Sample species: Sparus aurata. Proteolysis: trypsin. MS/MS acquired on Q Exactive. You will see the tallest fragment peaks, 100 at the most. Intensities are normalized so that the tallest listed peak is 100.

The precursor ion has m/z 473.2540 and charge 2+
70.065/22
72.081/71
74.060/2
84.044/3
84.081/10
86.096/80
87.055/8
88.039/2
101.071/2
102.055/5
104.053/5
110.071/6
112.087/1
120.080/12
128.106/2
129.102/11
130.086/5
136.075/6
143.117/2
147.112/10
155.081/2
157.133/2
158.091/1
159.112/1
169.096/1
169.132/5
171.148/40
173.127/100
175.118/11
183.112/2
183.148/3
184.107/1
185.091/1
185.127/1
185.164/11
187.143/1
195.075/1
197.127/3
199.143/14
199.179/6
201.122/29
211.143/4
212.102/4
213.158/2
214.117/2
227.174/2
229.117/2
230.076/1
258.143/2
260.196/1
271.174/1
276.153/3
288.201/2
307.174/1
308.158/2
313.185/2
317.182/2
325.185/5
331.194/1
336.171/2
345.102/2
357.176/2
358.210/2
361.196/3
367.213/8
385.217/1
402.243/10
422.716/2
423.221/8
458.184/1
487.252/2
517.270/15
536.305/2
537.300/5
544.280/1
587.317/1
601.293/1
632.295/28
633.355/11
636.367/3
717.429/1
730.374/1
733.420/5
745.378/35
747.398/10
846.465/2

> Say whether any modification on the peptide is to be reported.
No modifications to list.

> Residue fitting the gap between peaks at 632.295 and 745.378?
A residue mass of 113.084, that of leucine or isoleucine (L/I), matches the observed gap of 113.083.

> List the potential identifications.
SLLDDNLR, 99%

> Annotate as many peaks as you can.
* 86.096 = imm. L/I
* 87.055 = imm. N
* 88.039 = imm. D
* 112.087 = imm. R-NH3
* 158.091 = y1-NH3+
* 173.127 = a2+
* 175.118 = y1+
* 183.112 = b2-H2O+
* 199.179 = internal-LL-CO
* 201.122 = b2+
* 227.174 = internal-LL
* 229.117 = internal-LD
* 230.076 = internal-DN
* 271.174 = y2-NH3+
* 288.201 = y2+
* 345.102 = internal-DDN
* 385.217 = y3-NH3+
* 402.243 = y3+
* 458.184 = internal-LDDN
* 517.270 = y4+
* 632.295 = y5+
* 745.378 = y6+
Likely interfering peptide: VVNPLFEK [z=2] - y1+ 147.112, b2+ 199.143, y2+ 276.153, b3+ 313.185, y3+ 423.221, y4+ 536.305, y5+ 633.355, y6+ 747.398, y7+ 846.465